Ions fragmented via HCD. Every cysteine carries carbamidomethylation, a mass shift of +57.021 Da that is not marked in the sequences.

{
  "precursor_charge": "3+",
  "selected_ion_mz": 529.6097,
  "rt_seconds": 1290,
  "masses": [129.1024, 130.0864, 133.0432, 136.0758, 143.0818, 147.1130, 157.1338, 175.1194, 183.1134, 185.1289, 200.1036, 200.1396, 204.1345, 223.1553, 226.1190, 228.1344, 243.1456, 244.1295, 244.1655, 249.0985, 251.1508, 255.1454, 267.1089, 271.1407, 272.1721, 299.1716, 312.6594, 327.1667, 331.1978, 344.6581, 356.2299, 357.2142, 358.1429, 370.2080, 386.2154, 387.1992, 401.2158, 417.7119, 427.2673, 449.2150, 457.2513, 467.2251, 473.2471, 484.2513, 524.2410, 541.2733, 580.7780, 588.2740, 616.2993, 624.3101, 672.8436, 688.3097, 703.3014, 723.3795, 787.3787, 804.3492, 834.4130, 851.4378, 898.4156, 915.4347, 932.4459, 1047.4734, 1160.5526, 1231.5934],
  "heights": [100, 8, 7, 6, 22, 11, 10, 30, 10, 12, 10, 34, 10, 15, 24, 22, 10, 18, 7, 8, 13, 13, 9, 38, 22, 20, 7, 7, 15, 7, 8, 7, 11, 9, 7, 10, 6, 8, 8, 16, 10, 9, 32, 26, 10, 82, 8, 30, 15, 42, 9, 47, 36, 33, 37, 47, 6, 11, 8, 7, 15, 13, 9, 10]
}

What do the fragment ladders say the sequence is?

The precursor ion (m/z 529.6097, charge 3+) has a neutral mass of 1585.807 Da.

y ladder, read from the C-terminal end, beginning with water plus a proton (19.018):
y1 175.1194: +156.1016 = R
y2 272.1721: +97.0527 = P
y3 386.2154: +114.0433 = N
y4 473.2471: +87.0317 = S
y5 588.2740: +115.0269 = D
y6 703.3014: +115.0274 = D
y7 804.3492: +101.0478 = T
y8 932.4459: +128.0967 = K
y9 1047.4734: +115.0275 = D
y10 1160.5526: +113.0792 = L/I
y11 1231.5934: +71.0408 = A
Beyond the last y ion, up to the whole peptide (MH+): 355.22 = a gap (residues unknown)

From the N-terminus, the b series, with one proton (1.007) as its origin:
b2 243.1456: +242.1383 = a gap (could be E + L/I, or K + N, in either order)
b3 356.2299: +113.0843 = L/I
b4 427.2673: +71.0374 = A

Combined: (242.1383 Da)LALDKTDDSNPR. These steps give only the mass of each gap. Each L may be isoleucine.

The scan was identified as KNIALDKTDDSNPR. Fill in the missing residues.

Gap 242.1383 -> KN (242.138)
Total: 1585.806 Da calculated, 1585.807 Da from the precursor.

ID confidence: high, 99%
Marked peaks: y(1) (175.1194) | y(2) (272.1721) | y(3) (386.2154) | y(4) (473.2471) | y(5) (588.2740) | y(6) (703.3014) | y(7) (804.3492) | y(8) (932.4459) | y(9) (1047.4734) | y(9)++ (524.2410) | y(10) (1160.5526) | y(10)++ (580.7780) | y(11) (1231.5934) | y(11)++ (616.2993) | y(12)++ (672.8436) | b(2) (243.1456) | b(3) (356.2299) | b(4) (427.2673) | y(2)-NH3 (255.1454) | b(2)-NH3 (226.1190) | NIA internal (299.1716) | LDK internal (357.2142)